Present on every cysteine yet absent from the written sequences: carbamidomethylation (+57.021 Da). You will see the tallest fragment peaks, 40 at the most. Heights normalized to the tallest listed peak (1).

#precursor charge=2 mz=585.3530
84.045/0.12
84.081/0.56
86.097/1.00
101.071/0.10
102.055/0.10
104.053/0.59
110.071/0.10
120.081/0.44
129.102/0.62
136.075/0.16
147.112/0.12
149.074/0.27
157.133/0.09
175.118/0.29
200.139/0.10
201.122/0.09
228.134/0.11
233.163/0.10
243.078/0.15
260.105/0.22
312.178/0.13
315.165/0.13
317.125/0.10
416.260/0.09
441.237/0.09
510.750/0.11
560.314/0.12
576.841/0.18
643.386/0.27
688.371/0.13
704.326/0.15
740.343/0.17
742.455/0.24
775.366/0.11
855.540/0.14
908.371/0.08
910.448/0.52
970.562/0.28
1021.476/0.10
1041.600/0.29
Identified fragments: 84.081 [imm K-NH3]; 86.097 [imm L/I]; 175.118 [y1]; 200.139 [b2]; 312.178 [b6-H2O 2+]; 315.165 [b3]; 416.260 [y4]; 576.841 [parent-NH3 2+]; 643.386 [y6]; 742.455 [y7]; 855.540 [y8]; 970.562 [y9]; 1041.600 [y10]
Peptide: KADLVNLVAAR, 99%
Modified residues: none; Chemical formula: C51H92N16O15; Monoisotopic mass: 1168.6928 Da; Precursor error: -1.2 ppm; Bond coverage: 7 of 10; Cleavage: one end was not made by the enzyme

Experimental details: Recorded for this sample: organism: Synechococcus; treatment: cyanophage infection. The enzyme used for digestion was trypsin. These are HCD spectra acquired on Q Exactive.